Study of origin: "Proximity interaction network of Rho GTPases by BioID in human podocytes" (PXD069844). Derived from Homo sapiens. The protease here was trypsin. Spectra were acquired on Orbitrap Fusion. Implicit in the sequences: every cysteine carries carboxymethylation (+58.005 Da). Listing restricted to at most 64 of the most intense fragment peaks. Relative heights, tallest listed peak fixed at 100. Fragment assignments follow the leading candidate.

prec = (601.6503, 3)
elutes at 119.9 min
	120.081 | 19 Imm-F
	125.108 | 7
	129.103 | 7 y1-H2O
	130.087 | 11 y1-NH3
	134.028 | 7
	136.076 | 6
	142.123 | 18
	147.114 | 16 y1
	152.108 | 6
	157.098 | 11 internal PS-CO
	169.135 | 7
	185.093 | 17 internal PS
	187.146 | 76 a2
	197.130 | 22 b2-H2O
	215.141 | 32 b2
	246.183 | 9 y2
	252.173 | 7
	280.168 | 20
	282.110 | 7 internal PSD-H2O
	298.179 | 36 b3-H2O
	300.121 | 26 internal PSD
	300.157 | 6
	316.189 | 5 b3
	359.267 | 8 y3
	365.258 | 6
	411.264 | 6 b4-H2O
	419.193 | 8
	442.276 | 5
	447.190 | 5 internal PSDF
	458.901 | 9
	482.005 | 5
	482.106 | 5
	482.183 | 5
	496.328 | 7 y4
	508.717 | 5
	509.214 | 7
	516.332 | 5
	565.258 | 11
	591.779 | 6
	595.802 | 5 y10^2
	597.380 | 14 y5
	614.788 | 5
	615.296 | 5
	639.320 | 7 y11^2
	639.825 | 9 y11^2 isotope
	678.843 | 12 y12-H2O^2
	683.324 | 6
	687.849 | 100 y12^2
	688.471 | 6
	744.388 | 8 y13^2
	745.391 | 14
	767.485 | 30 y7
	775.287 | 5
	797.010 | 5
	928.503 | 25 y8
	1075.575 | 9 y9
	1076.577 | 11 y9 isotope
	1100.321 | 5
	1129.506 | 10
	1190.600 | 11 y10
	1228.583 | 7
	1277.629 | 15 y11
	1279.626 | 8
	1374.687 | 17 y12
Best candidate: LTTLPSDFCGLTHLVK (0.99)
Modified residues: only the fixed ones | Error: +0.4 ppm | Intensity explained: 72% | Backbone bonds with an ion: 13 of 15 | Protein match: Leucine-rich repeat-containing protein 59 (LRRC59, Q96AG4) | Protein's organism: Homo sapiens | Residues the ladder does not order: L1-T2, G10-L11